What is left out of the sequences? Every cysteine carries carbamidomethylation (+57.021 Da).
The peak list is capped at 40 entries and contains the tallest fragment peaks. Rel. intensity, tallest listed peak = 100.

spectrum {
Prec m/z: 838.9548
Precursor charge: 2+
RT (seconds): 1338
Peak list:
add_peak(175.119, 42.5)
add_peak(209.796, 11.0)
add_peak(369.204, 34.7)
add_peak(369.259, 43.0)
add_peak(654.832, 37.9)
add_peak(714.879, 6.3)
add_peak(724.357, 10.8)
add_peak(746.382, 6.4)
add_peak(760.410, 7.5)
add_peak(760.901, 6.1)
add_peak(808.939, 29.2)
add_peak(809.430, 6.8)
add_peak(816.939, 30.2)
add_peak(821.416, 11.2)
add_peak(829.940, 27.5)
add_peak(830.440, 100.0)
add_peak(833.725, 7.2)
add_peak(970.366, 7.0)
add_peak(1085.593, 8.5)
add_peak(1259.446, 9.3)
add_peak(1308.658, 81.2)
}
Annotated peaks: 175.12 = y1; 369.20 = y3; 369.26 = b3; 654.83 = y12++; 714.88 = b13-NH3++; 724.36 = y13-NH3++; 829.94 = p-H2O++; 830.44 = p-NH3++; 1308.66 = y12
Peptide: VLRPGGTLHFTEHGR, probability 60%

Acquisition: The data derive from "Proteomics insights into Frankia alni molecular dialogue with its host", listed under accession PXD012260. The origin of the sample is Frankia alni ACN14a. The proteins had been digested by trypsin. The experiment used Q Exactive as its mass spectrometer.